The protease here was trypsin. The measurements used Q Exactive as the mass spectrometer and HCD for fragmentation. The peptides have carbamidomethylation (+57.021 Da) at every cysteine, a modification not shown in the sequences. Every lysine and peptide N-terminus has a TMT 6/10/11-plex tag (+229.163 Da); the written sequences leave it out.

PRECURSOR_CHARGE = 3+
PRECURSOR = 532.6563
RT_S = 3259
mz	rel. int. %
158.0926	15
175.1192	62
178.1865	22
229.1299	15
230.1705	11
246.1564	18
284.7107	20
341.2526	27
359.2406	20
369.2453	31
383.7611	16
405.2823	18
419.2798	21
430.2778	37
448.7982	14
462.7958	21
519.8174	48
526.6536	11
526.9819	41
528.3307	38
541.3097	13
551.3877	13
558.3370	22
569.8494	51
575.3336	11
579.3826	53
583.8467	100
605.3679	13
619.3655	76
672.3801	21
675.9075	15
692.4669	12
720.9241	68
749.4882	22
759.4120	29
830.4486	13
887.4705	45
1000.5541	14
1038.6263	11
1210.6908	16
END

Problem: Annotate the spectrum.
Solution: 175.1192 -> y1 | 246.1564 -> y2 | 359.2406 -> y3 | 430.2778 -> y4 | 558.3370 -> y5 | 672.3801 -> y6 | 759.4120 -> y7 | 830.4486 -> y8 | 887.4705 -> y9 | 1000.5541 -> y10 | 1210.6908 -> y12 | 383.7611 -> b5++ | 419.2798 -> b6++ | 462.7958 -> b7++ | 1038.6263 -> b8 | 519.8174 -> b8++ | 583.8467 -> b9++ | 619.3655 -> b10++ | 675.9075 -> b11++ | 158.0926 -> y1-NH3 | 229.1299 -> y2-NH3 | 541.3097 -> y5-NH3 | 579.3826 -> b3-NH3 | 692.4669 -> b4-NH3 | 749.4882 -> b5-NH3 | 575.3336 -> b9-NH3++ | 526.6536 -> prec-H2O+++ | 526.9819 -> prec-NH3+++ | 230.1705 -> intact tag

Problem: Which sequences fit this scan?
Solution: RPLLGASNQALAR, probability 99%

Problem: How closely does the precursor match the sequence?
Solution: Calculation gives m/z 532.6563, hence an error of 0.0 ppm.

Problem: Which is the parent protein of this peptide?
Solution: Eosinophil peroxidase (EPX, P11678), residues 157 to 169.

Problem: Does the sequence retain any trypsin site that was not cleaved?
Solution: Zero missed sites.

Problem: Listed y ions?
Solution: y1, y2, y3, y4, y5, y6, y7, y8, y9, y10 and y12.